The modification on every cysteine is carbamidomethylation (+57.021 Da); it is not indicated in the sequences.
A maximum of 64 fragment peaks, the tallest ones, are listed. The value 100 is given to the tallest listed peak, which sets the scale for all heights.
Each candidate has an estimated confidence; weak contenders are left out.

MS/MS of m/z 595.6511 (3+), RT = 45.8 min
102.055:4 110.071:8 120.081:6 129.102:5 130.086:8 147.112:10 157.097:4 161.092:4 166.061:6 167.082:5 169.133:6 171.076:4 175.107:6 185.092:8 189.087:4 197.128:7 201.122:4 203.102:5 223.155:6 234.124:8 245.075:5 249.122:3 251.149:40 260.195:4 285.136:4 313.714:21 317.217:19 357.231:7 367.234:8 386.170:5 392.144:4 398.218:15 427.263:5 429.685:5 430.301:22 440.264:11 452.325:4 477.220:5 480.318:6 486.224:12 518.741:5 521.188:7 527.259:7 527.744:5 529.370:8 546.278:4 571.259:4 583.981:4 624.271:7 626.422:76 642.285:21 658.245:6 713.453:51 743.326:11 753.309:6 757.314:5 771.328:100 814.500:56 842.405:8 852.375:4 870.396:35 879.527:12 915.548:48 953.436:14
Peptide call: LHFEDEVTTSPVLGLK - very high
Mods: none
Molecular formula: C81H129N19O26
Error: -2.3 ppm
Cleavages seen: 14 of 15
Order not shown by the fragments: L1-H2
Assignments: 147.112 = y1, 260.195 = y2, 317.217 = y3, 430.301 = y4, 529.370 = y5, 626.422 = y6, 313.714 = y6^2, 713.453 = y7, 357.231 = y7^2, 814.500 = y8, 915.548 = y9, 251.149 = b2, 398.218 = b3, 527.259 = b4, 642.285 = b5, 771.328 = b6, 386.170 = b6^2, 870.396 = b7, 486.224 = b8^2, 129.102 = y1-H2O, 130.086 = y1-NH3, 624.271 = b5-H2O, 953.436 = b8-H2O, 477.220 = b8-H2O^2, 527.744 = b9-H2O^2, 571.259 = b10-H2O^2, 223.155 = a2, 842.405 = a7, 157.097 = int. SP-CO, 161.092 = int. TS-CO, 167.082 = int. SP-H2O, 169.133 = int. PV-CO, 171.076 = int. TS-H2O, 175.107 = int. TT-CO, 185.092 = int. SP, 189.087 = int. TS, 197.128 = int. PV, 201.122 = int. VT, 203.102 = int. TT, 245.075 = int. ED, 285.136 = int. HF, 367.234 = int. PVLG, 392.144 = int. FED, 480.318 = int. PVLGL, 521.188 = int. FEDE, 102.055 = E immonium, 110.071 = H immonium, 120.081 = F immonium

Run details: The sample: run type: standard. Peptides were fragmented with HCD. These are synthetic peptides, not a digest.